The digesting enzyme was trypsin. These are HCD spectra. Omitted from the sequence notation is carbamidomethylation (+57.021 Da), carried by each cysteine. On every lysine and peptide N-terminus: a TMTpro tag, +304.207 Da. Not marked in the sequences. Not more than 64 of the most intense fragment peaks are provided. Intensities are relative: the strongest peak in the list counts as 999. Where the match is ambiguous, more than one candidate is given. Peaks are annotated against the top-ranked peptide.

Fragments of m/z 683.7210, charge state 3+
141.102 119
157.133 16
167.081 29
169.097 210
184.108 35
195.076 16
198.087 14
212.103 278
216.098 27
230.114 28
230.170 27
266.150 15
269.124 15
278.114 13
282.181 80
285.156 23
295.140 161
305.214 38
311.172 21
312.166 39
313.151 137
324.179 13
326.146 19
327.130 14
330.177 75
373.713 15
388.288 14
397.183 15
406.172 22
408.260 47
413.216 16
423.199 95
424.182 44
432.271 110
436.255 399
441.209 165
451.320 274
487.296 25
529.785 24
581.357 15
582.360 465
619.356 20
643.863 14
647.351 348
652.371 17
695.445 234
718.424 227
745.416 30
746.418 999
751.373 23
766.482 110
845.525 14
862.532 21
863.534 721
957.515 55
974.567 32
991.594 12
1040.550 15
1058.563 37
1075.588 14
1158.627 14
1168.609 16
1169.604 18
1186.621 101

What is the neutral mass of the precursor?
2048.141 Da; that is (m/z − 1.00728) times 3.

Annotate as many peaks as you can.
y1 +K 451.320
y2 +M 582.360
y3 +I 695.445
y4 +A 766.482
y5 +P 863.534
y5²⁺ 432.271
y6 +Q 991.594
y9²⁺ +PNT 652.371
b1 +M 436.255
b3 +PN 647.351
b4 +V 746.418
b6 +PN 957.515
b7 +T 1058.563
b8 +Q 1186.621
y6-NH3 974.567
y9-NH3²⁺ 643.863
b7-H2O 1040.550
b8-H2O 1168.609
b8-NH3 1169.604
a1 408.260
a3 619.356
a4 718.424
a8 1158.627
int(PA-CO) 141.102
int(PA) 169.097
int(PN-CO) 184.108
int(NT-H2O) 198.087
int(PN) 212.103
int(NT) 216.098
int(TQ) 230.114
int(PAI) 282.181
int(PNT-H2O) 295.140
int(PNV) 311.172
int(PNT) 313.151
int(PNTQ) 441.209
whole tag 305.214

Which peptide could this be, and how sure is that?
{"MPNVPNTQPAIMK": "very high"}

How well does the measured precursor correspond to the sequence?
The deviation from the calculated m/z of 683.7209 is +0.2 ppm.

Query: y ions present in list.
y1, y2, y3, y4, y5, y6 and y9.